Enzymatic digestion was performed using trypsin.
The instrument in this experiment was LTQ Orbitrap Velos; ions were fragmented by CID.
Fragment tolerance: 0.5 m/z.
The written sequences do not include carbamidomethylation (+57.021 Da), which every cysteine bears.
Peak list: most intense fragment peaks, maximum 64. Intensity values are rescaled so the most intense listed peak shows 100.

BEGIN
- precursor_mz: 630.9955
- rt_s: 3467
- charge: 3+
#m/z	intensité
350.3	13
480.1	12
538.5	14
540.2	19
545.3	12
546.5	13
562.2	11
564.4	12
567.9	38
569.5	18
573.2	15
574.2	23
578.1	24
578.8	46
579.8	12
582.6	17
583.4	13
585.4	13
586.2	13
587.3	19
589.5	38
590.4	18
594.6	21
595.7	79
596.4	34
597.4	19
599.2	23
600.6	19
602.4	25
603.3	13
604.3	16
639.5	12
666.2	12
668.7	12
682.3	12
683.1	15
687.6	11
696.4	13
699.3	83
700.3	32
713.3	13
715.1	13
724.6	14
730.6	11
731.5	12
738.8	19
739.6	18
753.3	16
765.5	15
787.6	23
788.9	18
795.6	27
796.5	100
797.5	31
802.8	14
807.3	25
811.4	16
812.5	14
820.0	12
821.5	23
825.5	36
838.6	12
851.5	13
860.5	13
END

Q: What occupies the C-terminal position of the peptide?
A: K = lysine.

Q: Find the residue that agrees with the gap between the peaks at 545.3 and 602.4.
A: Measured gap 57.1 versus residue mass 57.0: a match to glycine (G).

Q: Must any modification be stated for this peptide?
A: Yes, the peptide has a heavy SILAC label on K7 and a heavy SILAC label on K16.

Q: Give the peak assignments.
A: y4 = 545.3 | y5 +G = 602.4 | y6 +P = 699.3 | b6 = 713.3 | b9(2+) +K[+8.0142]DD = 540.2 | y12(2+) or y6-NH3 = 682.3 | y5 M+1 = 603.3 | y6 M+1 = 700.3

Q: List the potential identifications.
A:
1. YNHINAK[+8.0142]DDLPGVYQK[+8.0142] (prob. 99%)